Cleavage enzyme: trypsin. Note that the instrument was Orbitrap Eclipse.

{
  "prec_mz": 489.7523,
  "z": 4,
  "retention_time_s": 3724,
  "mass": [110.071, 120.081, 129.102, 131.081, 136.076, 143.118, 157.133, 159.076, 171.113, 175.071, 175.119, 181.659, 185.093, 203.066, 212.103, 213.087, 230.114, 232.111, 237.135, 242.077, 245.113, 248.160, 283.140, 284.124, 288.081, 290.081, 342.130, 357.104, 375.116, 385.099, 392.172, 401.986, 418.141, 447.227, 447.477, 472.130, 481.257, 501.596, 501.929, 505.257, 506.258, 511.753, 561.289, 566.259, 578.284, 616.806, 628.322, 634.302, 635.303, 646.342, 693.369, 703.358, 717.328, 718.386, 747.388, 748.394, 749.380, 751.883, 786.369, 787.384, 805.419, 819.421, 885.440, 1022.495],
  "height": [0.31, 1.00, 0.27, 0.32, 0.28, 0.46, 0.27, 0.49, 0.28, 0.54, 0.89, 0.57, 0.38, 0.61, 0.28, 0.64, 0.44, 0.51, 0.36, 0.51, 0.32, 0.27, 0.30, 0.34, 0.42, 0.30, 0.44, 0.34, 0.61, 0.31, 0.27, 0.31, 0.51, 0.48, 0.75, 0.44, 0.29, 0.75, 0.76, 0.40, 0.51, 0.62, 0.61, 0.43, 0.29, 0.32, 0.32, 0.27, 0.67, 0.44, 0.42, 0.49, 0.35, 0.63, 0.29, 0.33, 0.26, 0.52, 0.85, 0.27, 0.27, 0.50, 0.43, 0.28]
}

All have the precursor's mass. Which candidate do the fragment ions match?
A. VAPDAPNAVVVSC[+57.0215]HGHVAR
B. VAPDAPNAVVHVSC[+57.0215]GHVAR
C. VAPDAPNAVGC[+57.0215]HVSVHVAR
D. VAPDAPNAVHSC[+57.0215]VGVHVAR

Result: B, VAPDAPNAVVHVSC[+57.0215]GHVAR.

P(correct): 0.99
Peak labels:
ion	m/z
y1	175.119
y7	786.369
y8	885.440
y9	1022.495
y9²⁺	511.753
y10²⁺	561.289
y12²⁺	646.342
y13²⁺	703.358
y14²⁺	751.883
y14³⁺	501.596
y17⁴⁺	447.227
b2	171.113
a2	143.118
internal-APN	283.140
internal-APD	284.124
internal-PDAPNA	566.259
H immonium	110.071
y17⁴⁺ M+1	447.477
y14³⁺ M+1	501.929